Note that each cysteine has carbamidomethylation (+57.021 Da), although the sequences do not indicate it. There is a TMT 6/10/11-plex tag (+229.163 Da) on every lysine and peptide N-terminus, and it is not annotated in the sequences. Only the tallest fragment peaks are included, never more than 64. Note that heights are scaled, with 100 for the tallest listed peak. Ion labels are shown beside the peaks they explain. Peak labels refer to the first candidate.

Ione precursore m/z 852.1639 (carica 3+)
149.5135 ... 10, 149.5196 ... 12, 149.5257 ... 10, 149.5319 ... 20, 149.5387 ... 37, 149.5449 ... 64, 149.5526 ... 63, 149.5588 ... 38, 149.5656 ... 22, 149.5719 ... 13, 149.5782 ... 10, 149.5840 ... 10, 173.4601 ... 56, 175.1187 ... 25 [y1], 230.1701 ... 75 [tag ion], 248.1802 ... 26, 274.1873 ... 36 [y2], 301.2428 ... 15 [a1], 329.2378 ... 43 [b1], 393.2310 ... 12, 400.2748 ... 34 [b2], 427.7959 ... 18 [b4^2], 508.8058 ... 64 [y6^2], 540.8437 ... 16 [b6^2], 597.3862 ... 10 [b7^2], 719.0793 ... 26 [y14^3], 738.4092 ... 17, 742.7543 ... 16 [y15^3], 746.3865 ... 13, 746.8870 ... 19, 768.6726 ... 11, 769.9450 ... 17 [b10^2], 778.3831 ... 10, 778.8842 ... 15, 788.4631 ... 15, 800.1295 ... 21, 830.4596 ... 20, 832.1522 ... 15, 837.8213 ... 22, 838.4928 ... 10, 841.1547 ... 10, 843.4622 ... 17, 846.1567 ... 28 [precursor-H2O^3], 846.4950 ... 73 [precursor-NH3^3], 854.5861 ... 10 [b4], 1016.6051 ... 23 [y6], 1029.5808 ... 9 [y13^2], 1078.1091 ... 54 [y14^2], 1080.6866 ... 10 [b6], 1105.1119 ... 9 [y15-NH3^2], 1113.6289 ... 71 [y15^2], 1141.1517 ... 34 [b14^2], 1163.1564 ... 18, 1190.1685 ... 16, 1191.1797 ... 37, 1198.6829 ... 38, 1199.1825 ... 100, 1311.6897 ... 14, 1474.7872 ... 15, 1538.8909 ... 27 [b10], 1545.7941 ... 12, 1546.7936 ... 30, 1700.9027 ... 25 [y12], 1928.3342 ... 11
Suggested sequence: VAPKPELTEDQKQEVR (99%)
Modified residues: only the fixed ones | Elemental formula: C104[13C]12H195N26[15N]3O34 | Theoretical neutral mass: 2553.4735 Da | Error: -1.4 ppm | Intensity explained: 46% | Bond coverage: 9 of 15 | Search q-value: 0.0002 | Protein match: Centrin-1 (CETN1, Q12798) | Taxon: Homo sapiens | Neutral mass: 2553.470 Da | Order not shown by the fragments: P5-E6, T8-D10, Q11-E14

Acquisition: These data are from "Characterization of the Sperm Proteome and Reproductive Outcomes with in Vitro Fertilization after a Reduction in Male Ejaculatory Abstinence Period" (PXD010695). The sample material stems from Homo sapiens. enzyme=trypsin. The spectra come from Orbitrap Fusion, and fragmentation was by HCD.